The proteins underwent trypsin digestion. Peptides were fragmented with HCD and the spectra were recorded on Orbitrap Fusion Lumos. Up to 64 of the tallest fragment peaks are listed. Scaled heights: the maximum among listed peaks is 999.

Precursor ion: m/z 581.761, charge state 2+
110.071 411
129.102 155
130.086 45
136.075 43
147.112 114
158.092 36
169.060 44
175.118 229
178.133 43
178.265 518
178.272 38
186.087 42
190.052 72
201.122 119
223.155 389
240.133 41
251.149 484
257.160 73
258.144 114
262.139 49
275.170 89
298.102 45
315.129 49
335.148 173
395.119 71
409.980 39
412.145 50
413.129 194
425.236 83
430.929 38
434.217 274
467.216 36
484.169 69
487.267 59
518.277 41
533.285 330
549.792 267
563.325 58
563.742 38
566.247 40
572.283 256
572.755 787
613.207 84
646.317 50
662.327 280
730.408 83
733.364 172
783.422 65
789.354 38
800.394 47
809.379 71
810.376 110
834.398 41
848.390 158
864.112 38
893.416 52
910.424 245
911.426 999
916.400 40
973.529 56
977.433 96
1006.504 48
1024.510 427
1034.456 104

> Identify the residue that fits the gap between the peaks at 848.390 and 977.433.
The gap amounts to 129.043; the matching residue is glutamate (E) at residue mass 129.043.

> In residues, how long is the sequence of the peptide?
It contains 10 residues.

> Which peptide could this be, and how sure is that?
QGEDAEVVC[Carbamidomethyl]R
Estimated confidence: 0.99

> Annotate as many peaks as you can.
158.092 -> a2, 169.060 -> b2-NH3, 175.118 -> y1, 186.087 -> b2, 298.102 -> b3-NH3, 315.129 -> b3, 335.148 -> y2, 412.145 -> b4-H2O, 413.129 -> b4-NH3, 434.217 -> y3, 484.169 -> b5-NH3, 533.285 -> y4, 572.755 -> precursor-H2O^2, 613.207 -> b6-NH3, 662.327 -> y5, 733.364 -> y6, 848.390 -> y7, 977.433 -> y8, 1034.456 -> y9

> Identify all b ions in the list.
b2 and b3.